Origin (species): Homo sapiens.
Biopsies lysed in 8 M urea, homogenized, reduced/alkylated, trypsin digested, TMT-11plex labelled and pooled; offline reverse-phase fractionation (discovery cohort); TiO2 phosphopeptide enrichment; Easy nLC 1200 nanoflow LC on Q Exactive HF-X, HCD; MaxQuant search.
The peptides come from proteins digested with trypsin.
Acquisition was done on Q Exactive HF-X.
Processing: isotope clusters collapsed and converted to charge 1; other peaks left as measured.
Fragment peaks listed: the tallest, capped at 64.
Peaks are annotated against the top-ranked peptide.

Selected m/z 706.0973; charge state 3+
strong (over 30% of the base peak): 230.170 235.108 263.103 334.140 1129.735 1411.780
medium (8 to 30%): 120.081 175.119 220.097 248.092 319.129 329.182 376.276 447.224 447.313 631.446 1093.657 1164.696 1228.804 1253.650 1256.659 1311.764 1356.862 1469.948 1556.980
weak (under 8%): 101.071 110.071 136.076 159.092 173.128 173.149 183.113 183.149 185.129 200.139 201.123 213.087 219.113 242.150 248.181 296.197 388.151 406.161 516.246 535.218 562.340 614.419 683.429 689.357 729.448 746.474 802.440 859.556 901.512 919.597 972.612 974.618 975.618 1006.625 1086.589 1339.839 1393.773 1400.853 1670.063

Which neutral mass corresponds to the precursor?
2115.270 Da [(m/z − 1.00728) × 3].

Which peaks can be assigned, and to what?
1129.74 y6, 263.10 b2, 334.14 b3, 235.11 a2, 230.17 tag ion, 120.08 imm(F), 447.31 y2, 1228.80 y7, 1556.98 y10, 376.28 y1, 1356.86 y8, 329.18 int. SLQ, 447.22 b4, 1469.95 y9, 201.12 int. LS, 1339.84 y8-NH3, 101.07 imm(Q), 1670.06 y11, 242.15 int. LQ, 683.43 int. PLK[TMT6plex]D, 562.34 y3, 173.13 int. LS-CO, 219.11 int. FA, 183.11 int. LS-H2O, 185.13 int. AL, 919.60 y4

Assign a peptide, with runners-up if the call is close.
{"DFALLSLQVPLK[TMT6plex]DAK[TMT6plex]": 0.99}

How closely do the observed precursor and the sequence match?
From the calculated m/z, 706.0976, an error of -0.4 ppm follows.

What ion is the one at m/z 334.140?
m/z 334.140 is b3: the first 3 residues (DFA), charge 1+.

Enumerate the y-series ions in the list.
y1, y2, y3, y4, y6, y7, y8, y9, y10 and y11.